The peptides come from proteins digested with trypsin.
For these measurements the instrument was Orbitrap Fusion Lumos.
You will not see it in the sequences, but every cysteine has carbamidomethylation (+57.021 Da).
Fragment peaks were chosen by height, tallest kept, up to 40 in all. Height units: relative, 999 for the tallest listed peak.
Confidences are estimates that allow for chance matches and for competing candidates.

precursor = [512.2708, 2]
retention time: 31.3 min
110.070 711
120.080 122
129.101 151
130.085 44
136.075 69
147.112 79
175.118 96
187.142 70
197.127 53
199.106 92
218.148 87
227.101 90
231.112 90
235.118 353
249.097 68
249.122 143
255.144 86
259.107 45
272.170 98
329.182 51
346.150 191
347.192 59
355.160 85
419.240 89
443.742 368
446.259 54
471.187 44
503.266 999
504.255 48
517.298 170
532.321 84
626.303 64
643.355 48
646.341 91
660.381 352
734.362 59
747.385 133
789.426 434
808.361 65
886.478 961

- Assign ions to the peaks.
  110.070 is H immonium, 120.080 is F immonium, 175.118 is y1, 199.106 is int(PE-CO), 227.101 is int(PE), 235.118 is b2, 255.144 is y2-NH3, 272.170 is y2, 346.150 is b3-H2O, 355.160 is int(PEQ), 419.240 is y3, 443.742 is y7++, 503.266 is parent-H2O++, 532.321 is y4, 643.355 is y5-NH3, 660.381 is y5, 734.362 is b6-H2O, 789.426 is y6, 886.478 is y7

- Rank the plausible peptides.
  * HPEQIFPR	99%
Further peaks fit a co-eluting peptide: EFTEAVEAK, 2+, precursor 512.25. Ions: 147.112 is y1, 218.148 is y2, 347.192 is y3, 446.259 is y4, 517.298 is y5, 646.341 is y6, 747.385 is y7